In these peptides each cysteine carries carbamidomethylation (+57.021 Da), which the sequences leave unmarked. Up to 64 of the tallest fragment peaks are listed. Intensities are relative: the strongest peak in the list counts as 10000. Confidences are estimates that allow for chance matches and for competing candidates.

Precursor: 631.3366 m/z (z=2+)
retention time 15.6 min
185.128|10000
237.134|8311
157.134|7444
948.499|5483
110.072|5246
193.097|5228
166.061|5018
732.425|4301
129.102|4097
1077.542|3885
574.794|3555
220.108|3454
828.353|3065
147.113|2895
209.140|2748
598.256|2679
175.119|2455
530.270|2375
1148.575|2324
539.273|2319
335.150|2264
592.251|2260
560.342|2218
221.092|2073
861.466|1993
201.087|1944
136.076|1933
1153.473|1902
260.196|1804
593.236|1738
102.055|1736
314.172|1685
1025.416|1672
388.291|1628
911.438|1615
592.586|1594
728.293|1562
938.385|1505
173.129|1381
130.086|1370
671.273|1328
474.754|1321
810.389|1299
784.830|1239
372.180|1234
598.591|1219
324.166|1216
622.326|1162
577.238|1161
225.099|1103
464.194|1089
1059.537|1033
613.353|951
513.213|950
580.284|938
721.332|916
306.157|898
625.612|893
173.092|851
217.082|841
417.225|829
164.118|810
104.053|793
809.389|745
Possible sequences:
1. IAESETAGDKLK 99%
PTMs: none
Elemental formula: C53H92N14O21
Precursor mass error: +2.0 ppm
Explained intensity: 44%
Bond coverage: 9 of 11
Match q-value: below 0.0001
Order taken from the database: T6-A7, G8-D9
Identified fragments: 102.055 -> immonium E, 129.102 -> y1-H2O+, 130.086 -> y1-NH3+, 147.113 -> y1+, 157.134 -> a2+, 185.128 -> b2+, 260.196 -> y2+, 314.172 -> b3+, 388.291 -> y3+, 474.754 -> y9++, 530.270 -> y10-H2O++, 539.273 -> y10++, 560.342 -> y5+, 574.794 -> y11++, 622.326 -> prec-H2O++, 732.425 -> y7+, 861.466 -> y8+, 948.499 -> y9+, 1059.537 -> y10-H2O+, 1077.542 -> y10+, 1148.575 -> y11+

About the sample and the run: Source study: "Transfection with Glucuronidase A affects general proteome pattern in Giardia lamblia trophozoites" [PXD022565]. The analysed material came from Giardia duodenalis assemblage B. Protein digestion was performed with trypsin. Which instrument and fragmentation? Q Exactive HF and HCD.